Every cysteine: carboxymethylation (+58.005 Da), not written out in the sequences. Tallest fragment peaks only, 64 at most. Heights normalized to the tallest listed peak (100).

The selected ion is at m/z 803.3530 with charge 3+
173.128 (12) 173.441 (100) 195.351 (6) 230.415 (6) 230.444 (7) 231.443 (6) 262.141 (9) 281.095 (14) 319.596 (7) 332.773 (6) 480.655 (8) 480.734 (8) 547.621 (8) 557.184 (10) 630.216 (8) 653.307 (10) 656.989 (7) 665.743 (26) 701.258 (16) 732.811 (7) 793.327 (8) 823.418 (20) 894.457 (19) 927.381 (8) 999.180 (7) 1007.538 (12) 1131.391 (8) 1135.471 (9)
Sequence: EPACDDPDTEQAALAAVDYIN(+0.98)K
P(correct): 90%
PTMs: deamidation on N21
Monoisotopic mass: 2407.0373 Da
Precursor mass error: -0.1 ppm
Explained intensity: 21%
Cleavages seen: 6 of 21
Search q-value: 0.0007
Observed mass: 2407.037 Da
Ion assignments: y7 at 823.418, y8 at 894.457, y9 at 1007.538, y5 at 653.307, y2 at 262.141, b10 at 1131.391

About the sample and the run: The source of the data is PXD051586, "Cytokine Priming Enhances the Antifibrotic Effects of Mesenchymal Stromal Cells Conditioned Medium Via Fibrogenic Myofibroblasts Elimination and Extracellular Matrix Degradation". The sample is from Homo sapiens. Sample details: strain: adipose-derived mesenchymal stromal cells; material: conditioned medium; treatment: none (resting); extract: proteins retained on 3 kDa filter. Peptides were generated by digestion with trypsin. Mass spectrometer: Orbitrap Fusion.